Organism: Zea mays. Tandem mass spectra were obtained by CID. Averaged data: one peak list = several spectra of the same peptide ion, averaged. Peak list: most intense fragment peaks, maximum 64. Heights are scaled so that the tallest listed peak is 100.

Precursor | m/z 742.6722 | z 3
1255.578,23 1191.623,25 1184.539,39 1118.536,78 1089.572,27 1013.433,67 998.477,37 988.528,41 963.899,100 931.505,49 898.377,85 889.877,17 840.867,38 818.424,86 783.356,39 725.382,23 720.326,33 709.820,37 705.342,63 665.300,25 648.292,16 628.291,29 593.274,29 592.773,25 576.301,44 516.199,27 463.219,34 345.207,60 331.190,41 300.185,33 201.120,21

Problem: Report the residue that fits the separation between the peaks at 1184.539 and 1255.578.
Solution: Gap: 71.039 | Match: alanine (A) | Residue mass: 71.037

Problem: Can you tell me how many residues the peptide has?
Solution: Its length is 21 residues.

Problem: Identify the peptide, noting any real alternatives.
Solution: {"SLVMDDFYAGEGTDHSGVPTK": 0.99}

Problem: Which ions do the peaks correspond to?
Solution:
| m/z | ion |
|---|---|
| 345.21 | y3 |
| 725.38 | y7 |
| 998.48 | y10 |
| 1184.54 | y12 |
| 592.77 | y12²⁺ |
| 1255.58 | y13 |
| 628.29 | y13²⁺ |
| 709.82 | y14²⁺ |
| 783.36 | y15²⁺ |
| 840.87 | y16²⁺ |
| 898.38 | y17²⁺ |
| 963.90 | y18²⁺ |
| 1013.43 | y19²⁺ |
| 201.12 | b2 |
| 300.19 | b3 |
| 593.27 | y12²⁺ iso1 |